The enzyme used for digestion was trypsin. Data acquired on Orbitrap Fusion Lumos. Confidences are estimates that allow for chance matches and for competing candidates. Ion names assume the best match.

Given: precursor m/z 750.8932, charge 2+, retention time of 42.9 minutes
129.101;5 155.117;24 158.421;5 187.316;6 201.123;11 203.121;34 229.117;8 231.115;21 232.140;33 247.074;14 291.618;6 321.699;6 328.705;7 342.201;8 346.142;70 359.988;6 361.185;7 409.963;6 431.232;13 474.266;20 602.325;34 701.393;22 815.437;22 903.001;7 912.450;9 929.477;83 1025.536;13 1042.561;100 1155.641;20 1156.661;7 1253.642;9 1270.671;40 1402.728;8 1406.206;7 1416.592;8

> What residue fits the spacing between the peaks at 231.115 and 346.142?
The distance between the peaks is 115.027, which fits the residue mass of aspartate (D), 115.027.

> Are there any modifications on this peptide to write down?
Negative.

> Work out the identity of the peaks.
  232.140 y2+ +GR
  361.185 y3+ +E
  474.266 y4+ +L
  602.325 y5+ +Q
  701.393 y6+ +V
  815.437 y7+ +N
  929.477 y8+ +N
  1042.561 y9+ +L
  1155.641 y10+ +I
  1270.671 y11+ +D
  231.115 b2+ +VM
  346.142 b3+ +D
  912.450 y8-NH3+
  1025.536 y9-NH3+
  1253.642 y11-NH3+
  203.121 a2+
  201.123 int. DI-CO
  229.117 int. DI
  247.074 int. MD
  342.201 int. DIL

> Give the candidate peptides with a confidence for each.
VMDILNNVQLEGR
Reliability: 0.99

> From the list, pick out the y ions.
y2, y3, y4, y5, y6, y7, y8, y9, y10 and y11.

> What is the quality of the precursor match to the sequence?
The calculated m/z comes out at 750.8956, for an error of -3.2 ppm.